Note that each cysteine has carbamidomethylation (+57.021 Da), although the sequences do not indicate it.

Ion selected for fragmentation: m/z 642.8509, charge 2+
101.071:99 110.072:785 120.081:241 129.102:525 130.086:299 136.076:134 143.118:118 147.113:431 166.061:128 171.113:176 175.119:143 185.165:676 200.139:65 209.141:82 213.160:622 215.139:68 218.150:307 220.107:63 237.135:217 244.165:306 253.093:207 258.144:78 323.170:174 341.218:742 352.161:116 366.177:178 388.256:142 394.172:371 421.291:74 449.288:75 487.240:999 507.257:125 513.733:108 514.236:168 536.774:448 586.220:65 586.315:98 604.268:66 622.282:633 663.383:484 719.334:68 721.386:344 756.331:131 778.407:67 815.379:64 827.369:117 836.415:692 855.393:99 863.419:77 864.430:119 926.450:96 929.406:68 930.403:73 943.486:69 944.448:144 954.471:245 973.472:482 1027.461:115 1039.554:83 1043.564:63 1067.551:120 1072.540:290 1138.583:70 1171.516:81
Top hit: LVVHDGFEGLAK (prob. 99%)
Elemental formula: C59H93N15O17; Mass error: -0.1 ppm; Bonds covered: 9 of 11; Source protein: ATP-dependent 6-phosphofructokinase, muscle type (Pfkm, P47857); Location: 434-445; Precursor neutral mass: 1283.687 Da; Peptide ends: one end was not made by the enzyme; Residues whose order the peaks leave open: G6-E8
Labelled peaks: Imm-H (110.072), Imm-F (120.081), y1-H2O (129.102), y1-NH3 (130.086), int. GL-CO (143.118), y1 (147.113), int. GL (171.113), a2 (185.165), y2-H2O (200.139), int. VH-CO (209.141), b2 (213.160), y2 (218.150), int. VH (237.135), int. HD (253.093), int. VHD (352.161), y4 (388.256), a4 (421.291), b4 (449.288), y9++ (487.240), y10++ (536.774), y11++ (586.315), y7 (721.386), y8 (836.415), b9 (954.471), y9 (973.472), a10 (1039.554), b10 (1067.551), y10 (1072.540), b11 (1138.583)

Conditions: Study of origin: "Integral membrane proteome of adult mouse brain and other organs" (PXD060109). This one is from Mus musculus. Cleaved with trypsin.